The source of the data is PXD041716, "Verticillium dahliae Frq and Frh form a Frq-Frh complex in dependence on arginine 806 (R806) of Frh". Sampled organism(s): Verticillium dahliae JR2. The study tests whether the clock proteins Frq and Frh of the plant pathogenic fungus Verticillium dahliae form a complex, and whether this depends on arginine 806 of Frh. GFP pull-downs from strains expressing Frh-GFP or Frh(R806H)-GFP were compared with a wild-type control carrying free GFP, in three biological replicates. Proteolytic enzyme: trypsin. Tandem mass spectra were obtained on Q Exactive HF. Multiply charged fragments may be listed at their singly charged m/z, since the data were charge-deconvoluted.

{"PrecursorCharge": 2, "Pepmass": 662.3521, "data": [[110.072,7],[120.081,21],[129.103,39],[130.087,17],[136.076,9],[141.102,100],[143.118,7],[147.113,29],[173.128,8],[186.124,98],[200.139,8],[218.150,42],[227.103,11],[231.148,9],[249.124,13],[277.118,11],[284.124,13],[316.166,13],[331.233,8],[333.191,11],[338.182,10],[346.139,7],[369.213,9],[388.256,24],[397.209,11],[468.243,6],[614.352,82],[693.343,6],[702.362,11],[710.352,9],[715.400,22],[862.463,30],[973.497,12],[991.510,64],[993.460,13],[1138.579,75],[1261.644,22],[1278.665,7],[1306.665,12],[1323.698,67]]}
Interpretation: [Carbamidomethyl]-KFEFTPEGIAK
Conf.: 80%
Alternatives: K[Carbamidomethyl]FEFTPEGIAK (confidence 5%)
These differ only in where the modification sits.
Precursor neutral mass: 1322.690 Da
Marked peaks (first sequence): 186.124: b1 | 614.352: y6 | 1138.579: y10 | 1323.698: precursor | 991.510: y9 | 218.150: y2 | 129.103: y1-H2O | 862.463: y8 | 147.113: y1 | 388.256: y4 | 715.400: y7 | 120.081: imm. F | 130.087: y1-NH3 | 316.166: b2-NH3 | 249.124: internal FT | 284.124: internal PEG | 993.460: b8 | 973.497: y9-H2O | 277.118: internal FE | 397.209: internal PEGI | 333.191: b2 | 227.103: internal PE | 710.352: b5 | 331.233: y3 | 200.139: y2-H2O | 468.243: internal PEGIA